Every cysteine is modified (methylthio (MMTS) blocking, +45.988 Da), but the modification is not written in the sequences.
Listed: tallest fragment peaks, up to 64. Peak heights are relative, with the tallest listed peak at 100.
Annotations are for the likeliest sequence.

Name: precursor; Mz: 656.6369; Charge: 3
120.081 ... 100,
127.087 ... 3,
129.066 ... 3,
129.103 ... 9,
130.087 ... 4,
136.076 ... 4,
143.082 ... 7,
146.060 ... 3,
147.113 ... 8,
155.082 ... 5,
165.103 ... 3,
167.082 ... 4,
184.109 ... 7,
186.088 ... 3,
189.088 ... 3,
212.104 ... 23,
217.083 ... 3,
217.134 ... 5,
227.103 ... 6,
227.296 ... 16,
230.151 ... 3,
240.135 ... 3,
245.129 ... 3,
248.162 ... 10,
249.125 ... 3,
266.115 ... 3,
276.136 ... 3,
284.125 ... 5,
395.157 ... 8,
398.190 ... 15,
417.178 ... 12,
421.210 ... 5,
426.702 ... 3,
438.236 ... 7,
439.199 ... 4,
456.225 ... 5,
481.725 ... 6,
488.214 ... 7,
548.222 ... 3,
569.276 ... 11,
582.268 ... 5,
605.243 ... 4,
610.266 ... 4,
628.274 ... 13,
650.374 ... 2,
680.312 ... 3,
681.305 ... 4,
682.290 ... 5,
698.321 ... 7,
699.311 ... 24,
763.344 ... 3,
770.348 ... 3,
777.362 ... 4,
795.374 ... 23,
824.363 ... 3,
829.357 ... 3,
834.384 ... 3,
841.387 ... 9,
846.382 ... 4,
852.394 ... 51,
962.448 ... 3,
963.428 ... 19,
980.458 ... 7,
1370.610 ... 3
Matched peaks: 120.081 (imm(F)), 127.087 (int(GP-CO)), 129.103 (y1-H2O+), 130.087 (y1-NH3+), 143.082 (b2+), 147.113 (y1+), 155.082 (int(GP)), 184.109 (int(PN-CO)), 186.088 (int(QG)), 212.104 (int(PN)), 217.134 (int(PF-CO)), 227.103 (int(PE)), 230.151 (y2-H2O+), 240.135 (b3+), 245.129 (int(PF)), 248.162 (y2+), 266.115 (int(GPE-H2O)), 276.136 (y4-H2O++), 284.125 (int(GPE)), 398.190 (y6++), 417.178 (int(PFGD)), 421.210 (y3-NH3+), 426.702 (y7++), 438.236 (y3+), 456.225 (int(PNPF)), 481.725 (y8-H2O++), 488.214 (int(PFGDA)), 548.222 (int(PEMW[Trp->Kynurenin])), 569.276 (y4+), 628.274 (int(PNPFGD)), 680.312 (y5-H2O+), 698.321 (y5+), 770.348 (b8+), 777.362 (y6-H2O+), 795.374 (y6+), 824.363 (b9-NH3+), 834.384 (y7-H2O+), 841.387 (b9+), 852.394 (y7+), 962.448 (y8-H2O+), 963.428 (y8-NH3+), 980.458 (y8+), 1370.610 (y12+)
Match: AAPNPFGDAFQGPEMW[Trp->Kynurenin]TK 90%
Molecular formula: C89H126N22O27S
Monoisotopic mass: 1966.8883 Da
Precursor error: +0.3 ppm
Backbone bonds with an ion: 13 of 17
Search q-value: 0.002
Measured neutral mass: 1966.889 Da
Order not fixed by the main ion series: N4-F6, G7-D8

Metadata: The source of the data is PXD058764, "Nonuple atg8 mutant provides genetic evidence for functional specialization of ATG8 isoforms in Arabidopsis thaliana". In terms of species, the sample is from Arabidopsis thaliana. The sample: strain: Col-0; material: seedlings, 7-day-old; extract: streptavidin pull-down of biotinylated proteins, on-bead trypsin digest. Protease for the digest: trypsin. Fragmentation by HCD; spectra measured on Orbitrap Exploris 480.